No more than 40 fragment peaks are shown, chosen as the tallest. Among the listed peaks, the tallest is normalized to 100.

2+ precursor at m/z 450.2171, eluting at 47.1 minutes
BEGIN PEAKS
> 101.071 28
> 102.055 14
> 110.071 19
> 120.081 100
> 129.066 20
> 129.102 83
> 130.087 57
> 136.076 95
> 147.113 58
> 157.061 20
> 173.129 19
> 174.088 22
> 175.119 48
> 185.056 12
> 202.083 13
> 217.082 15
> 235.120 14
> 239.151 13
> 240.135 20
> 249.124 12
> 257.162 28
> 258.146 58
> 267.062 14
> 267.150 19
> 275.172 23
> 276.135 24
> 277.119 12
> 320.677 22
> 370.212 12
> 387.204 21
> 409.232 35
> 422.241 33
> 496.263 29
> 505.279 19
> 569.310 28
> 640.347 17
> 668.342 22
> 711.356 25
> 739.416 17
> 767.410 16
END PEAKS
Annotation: y1+ +K 147.113, y2+ +Q 275.172, y3+ +F 422.241, y4+ +F 569.310, b2+ +NS 202.083, y1-H2O+ 129.102, y1-NH3+ 130.087, y2-H2O+ 257.162, y2-NH3+ 258.146, b2-NH3+ 185.056, a2+ 174.088, immonium Q 101.071, immonium E 102.055, immonium F 120.081
Match: NSEFFQK
P(correct): 99%
Modified residues: none
Error: +1.3 ppm
Backbone bonds with an ion: 5 of 6
Protein match: DNA polymerase III subunit gamma/tau (dnaX, D5RCU7)
Protein's organism: Fusobacterium nucleatum
Stretches of unproven order: N1-S2

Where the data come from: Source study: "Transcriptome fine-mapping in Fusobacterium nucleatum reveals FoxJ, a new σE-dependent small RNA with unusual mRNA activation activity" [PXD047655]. The sample is from Fusobacterium nucleatum subsp. nucleatum ATCC 23726. Sample details: strain: ATCC 23726; material: cells; genome: NZ_CP028109.1. Peptides were produced with trypsin as the protease. Setup: Orbitrap Fusion, HCD.